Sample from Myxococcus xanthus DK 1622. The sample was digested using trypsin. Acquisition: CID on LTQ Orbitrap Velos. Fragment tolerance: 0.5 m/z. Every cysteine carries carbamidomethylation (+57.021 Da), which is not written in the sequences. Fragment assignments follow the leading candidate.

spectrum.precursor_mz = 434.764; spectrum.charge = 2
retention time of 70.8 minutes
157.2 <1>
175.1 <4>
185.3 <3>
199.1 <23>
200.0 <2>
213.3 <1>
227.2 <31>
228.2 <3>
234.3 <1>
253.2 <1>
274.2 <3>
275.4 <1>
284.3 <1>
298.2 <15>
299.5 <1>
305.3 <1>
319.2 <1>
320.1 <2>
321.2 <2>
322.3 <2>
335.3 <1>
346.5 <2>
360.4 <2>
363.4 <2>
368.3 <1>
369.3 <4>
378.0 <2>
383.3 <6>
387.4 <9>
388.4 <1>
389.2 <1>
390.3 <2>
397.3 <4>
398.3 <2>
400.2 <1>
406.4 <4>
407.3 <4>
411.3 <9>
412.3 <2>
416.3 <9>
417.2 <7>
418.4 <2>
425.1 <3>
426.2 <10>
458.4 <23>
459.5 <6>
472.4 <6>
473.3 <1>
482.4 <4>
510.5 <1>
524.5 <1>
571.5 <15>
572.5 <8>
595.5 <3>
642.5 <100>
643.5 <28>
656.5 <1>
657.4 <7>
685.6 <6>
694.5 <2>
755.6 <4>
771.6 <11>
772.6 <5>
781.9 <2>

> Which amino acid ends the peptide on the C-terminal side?
The residue is arginine (R).

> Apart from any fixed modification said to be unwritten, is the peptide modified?
No reportable modification.

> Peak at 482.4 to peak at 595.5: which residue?
For a gap of 113.1, the match is leucine or isoleucine (L/I), with residue mass 113.1.

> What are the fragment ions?
y_1+: 175.1
y_2+: 274.2
y_3+: 387.4
y_4+: 458.4
y_5+: 571.5
y_6+: 642.5
y_7+: 771.6
b_2+: 227.2
b_3+: 298.2
b_4+: 411.3
b_5+: 482.4
b_6+: 595.5
y_3-H2O+: 369.3
a_2+: 199.1
parent-H2O++: 426.2
y_3+ isotope: 388.4
b_4+ isotope: 412.3
y_4+ isotope: 459.5
y_5+ isotope: 572.5
y_6+ isotope: 643.5
y_7+ isotope: 772.6

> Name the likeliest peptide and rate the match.
PEALALVR
P(correct): 0.99

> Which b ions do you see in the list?
b2, b3, b4, b5 and b6.

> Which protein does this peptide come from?
Triosephosphate isomerase (tpiA, Q1D8I9), residues 21 to 28.